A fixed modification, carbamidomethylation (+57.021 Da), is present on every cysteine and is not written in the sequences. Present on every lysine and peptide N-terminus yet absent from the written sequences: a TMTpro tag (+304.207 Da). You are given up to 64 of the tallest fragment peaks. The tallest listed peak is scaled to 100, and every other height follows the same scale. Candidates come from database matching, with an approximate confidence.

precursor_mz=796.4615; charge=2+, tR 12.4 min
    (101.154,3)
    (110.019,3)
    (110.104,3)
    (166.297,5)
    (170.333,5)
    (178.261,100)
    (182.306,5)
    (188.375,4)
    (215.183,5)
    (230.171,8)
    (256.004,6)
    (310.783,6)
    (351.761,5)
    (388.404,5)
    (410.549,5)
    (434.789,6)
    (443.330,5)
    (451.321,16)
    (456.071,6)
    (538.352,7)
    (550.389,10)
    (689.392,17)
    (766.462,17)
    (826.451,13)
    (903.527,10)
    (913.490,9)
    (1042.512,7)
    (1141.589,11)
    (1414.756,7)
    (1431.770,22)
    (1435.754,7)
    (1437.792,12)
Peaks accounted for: 451.321 = y1 | 550.389 = y2 | 689.392 = b4 | 766.462 = y4 | 826.451 = b5 | 903.527 = y5 | 913.490 = b6 | 1042.512 = b7 | 1141.589 = b8
Leading candidate: GQQAHSEVK (prob. 98%)
Intensity explained: 31%
Backbone bonds with an ion: 5 of 8
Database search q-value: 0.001
Protein: Obscurin (Obscn, A2AAJ9)
Measured neutral mass: 1590.908 Da

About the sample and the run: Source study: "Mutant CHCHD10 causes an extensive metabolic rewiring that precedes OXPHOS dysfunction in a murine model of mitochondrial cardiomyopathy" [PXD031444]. Organism: Mus musculus. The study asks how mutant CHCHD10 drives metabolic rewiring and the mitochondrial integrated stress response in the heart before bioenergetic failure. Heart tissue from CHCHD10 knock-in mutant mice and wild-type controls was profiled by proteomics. Recorded for this sample: material: heart. Protein cleavage by trypsin. The spectra come from Orbitrap Fusion Lumos, and fragmentation was by HCD.